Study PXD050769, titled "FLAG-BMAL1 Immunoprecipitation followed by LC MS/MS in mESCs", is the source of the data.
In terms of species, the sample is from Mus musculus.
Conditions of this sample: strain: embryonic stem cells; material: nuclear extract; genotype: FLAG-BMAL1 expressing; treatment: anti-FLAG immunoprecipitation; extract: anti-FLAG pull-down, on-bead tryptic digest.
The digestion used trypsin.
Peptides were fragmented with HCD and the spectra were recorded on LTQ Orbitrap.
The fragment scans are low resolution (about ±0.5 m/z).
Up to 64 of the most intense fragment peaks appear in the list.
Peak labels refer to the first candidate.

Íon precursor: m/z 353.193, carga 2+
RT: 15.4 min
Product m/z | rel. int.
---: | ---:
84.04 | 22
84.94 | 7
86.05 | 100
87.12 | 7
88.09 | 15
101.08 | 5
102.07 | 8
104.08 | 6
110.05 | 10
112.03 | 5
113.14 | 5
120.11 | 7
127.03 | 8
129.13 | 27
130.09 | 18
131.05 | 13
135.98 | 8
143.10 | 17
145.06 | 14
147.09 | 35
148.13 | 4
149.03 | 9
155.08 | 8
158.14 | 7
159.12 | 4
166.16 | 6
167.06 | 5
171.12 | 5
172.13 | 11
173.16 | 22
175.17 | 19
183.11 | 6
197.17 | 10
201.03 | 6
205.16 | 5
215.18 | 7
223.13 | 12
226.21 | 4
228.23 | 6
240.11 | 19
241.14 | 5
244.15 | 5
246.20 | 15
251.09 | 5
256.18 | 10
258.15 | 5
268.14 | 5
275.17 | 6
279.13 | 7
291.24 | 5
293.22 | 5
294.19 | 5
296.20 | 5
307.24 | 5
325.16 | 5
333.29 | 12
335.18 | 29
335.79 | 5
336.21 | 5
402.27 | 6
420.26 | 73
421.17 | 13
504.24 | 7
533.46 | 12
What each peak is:
y1 +K 147.09
y2 +V 246.20
y3 +S 333.29
y4 +S 420.26
y5 +I 533.46
b2 +DG 173.16
y1-H2O 129.13
y2-H2O 228.23
y4-H2O 402.27
b2-H2O 155.08
b3-H2O 268.14
a1 88.09
a2 145.06
a3 258.15
Imm-L/I 86.05
y4 M+1 421.17
Interpretation: DGISSVK
Estimated probability: 0.98
Modified residues: none
Chemical formula: C29H52N8O12
Calculated monoisotopic mass: 704.3705 Da
Bonds covered: 5 of 6
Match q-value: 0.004
Neutral mass: 704.371 Da
Residues whose order the peaks leave open: D1-G2